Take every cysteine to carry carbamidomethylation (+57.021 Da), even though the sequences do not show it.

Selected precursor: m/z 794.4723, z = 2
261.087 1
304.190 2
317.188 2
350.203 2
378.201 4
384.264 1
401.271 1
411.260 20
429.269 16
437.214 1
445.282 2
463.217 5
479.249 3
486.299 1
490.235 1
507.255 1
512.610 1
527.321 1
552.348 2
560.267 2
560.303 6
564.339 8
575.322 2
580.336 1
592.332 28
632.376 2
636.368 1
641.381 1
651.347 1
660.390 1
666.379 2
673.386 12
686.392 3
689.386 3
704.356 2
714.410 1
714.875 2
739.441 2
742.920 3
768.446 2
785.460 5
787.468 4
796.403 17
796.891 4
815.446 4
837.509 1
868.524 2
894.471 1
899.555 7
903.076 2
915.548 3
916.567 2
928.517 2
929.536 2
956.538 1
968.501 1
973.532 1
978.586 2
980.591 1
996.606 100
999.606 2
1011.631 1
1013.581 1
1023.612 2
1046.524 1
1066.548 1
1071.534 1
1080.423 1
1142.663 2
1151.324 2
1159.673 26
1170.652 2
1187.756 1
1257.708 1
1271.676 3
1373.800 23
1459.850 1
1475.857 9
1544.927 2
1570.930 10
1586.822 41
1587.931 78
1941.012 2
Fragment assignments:
* 560.303 = y5
* 673.386 = y6
* 899.555 = y8
* 996.606 = y9
* 1159.673 = y10
* 580.336 = y10++
* 1373.800 = y11
* 429.269 = b3
* 592.332 = b4
* 689.386 = b5
* 915.548 = b7
* 1257.708 = b10
* 411.260 = b3-H2O
* 401.271 = a3
* 564.339 = a4
* 785.460 = p-H2O++
* 1587.931 = p
* 378.201 = internal K(+86.04)Y
* 479.249 = internal TK(+86.04)Y
* 666.379 = internal PLLLDN
Best match: LTK(+86.04)YPLLLDNIAK (90%)
PTMs: hydroxyisobutyrylation on K3
Formula: C75H126N16O21
Error: +1.1 ppm
Intensity explained: 66%
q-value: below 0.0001
From protein: Rho guanine nucleotide exchange factor 12 (Arhgef12, Q8R4H2)
Protein's organism: Mus musculus
Observed mass: 1586.930 Da
Residues the ladder does not order: L1-T2, D9-N10, I11-K13

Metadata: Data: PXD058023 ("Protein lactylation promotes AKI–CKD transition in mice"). Sample species: Mus musculus. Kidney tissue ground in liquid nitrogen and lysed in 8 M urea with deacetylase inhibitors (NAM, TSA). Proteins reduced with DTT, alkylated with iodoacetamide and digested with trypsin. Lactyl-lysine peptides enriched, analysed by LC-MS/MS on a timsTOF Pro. Recorded for this sample: material: kidney. Proteins were proteolysed with trypsin. Recorded on timsTOF Pro. Fragment peaks have been charge-reduced to 1+ wherever their charge could be determined.